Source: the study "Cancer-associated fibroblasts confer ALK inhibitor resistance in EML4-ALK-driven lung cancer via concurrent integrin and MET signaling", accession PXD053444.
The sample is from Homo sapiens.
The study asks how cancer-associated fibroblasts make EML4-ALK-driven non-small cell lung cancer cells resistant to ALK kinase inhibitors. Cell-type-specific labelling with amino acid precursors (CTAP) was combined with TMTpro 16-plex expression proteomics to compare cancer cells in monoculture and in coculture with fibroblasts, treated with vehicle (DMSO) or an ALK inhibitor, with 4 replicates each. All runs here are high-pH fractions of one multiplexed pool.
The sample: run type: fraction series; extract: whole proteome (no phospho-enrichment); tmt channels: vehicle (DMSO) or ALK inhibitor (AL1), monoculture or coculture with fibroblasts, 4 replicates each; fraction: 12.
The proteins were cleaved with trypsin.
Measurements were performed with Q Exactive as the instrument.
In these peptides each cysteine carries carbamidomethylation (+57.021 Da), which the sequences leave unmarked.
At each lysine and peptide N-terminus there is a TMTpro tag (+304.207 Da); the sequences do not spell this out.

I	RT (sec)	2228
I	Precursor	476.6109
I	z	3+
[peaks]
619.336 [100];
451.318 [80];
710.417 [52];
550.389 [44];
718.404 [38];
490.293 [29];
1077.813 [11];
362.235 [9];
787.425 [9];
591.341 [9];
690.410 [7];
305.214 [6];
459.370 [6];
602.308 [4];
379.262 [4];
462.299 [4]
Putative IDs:
* GQEVCVK - secure
Mods: only the fixed ones
Explained intensity: 93%
Source protein: Eukaryotic translation initiation factor 5B (EIF5B, O60841)
Species: Homo sapiens
Precursor neutral mass: 1426.811 Da
Marked peaks:
305.214,intact tag
362.235,b1
451.318,y1
462.299,a2
490.293,b2
550.389,y2
591.341,a3
602.308,b3-NH3
619.336,b3
690.410,a4
710.417,y3
718.404,b4